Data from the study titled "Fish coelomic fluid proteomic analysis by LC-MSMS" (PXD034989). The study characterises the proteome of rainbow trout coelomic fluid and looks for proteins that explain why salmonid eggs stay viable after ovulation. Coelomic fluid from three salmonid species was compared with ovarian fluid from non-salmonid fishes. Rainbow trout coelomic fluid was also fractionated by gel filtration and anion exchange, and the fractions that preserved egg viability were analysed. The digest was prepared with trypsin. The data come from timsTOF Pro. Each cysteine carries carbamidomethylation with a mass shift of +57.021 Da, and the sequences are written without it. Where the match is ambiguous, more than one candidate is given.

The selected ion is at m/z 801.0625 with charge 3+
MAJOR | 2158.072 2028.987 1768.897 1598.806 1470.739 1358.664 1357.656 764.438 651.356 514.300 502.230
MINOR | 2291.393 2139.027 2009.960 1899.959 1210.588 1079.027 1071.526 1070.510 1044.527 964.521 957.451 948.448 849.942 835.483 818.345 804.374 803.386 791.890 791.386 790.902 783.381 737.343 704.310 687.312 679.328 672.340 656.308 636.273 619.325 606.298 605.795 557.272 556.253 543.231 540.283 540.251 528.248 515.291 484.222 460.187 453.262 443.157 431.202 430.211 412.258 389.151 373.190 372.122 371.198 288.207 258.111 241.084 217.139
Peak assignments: [(288.207, "y2 +LR"), (514.300, "y4 +PE"), (651.356, "y5 +H"), (764.438, "y6 +L"), (835.483, "y7 +A"), (964.521, "y8 +E"), (540.283, "y9^2+ +D"), (1210.588, "y10 +M"), (605.795, "y10^2+"), (1357.656, "y11 +F"), (679.328, "y11^2+"), (1470.739, "y12 +L"), (1598.806, "y13 +Q"), (1768.897, "y15 +AV"), (1899.959, "y16 +M"), (2028.987, "y17 +E"), (1079.027, "y18^2+ +Q"), (373.190, "b3 +MIQ"), (502.230, "b4 +E"), (704.310, "b6 +MA"), (803.386, "b7 +V"), (1044.527, "b9 +QL"), (790.902, "y13-H2O^2+"), (791.386, "y13-NH3^2+"), (2139.027, "y18-H2O"), (1070.510, "y18-NH3^2+"), (484.222, "b4-H2O"), (217.139, "a2"), (389.151, "int(QEM)"), (412.258, "int(AVQL)"), (430.211, "int(MAVQ)"), (460.187, "int(QEMA)"), (791.890, "y13-NH3^2+ iso1"), (1358.664, "y11 iso1")]
Sequence: MIQEMAVQLFMDEALHPELR, probability 99%
Calculated monoisotopic mass: 2400.1640 Da
Error: +0.7 ppm
Explained intensity: 71%
Cleavages seen: 16 of 19
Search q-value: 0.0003
Observed mass: 2400.166 Da
Order not fixed by the main ion series: M1-I2, P17-E18, L19-R20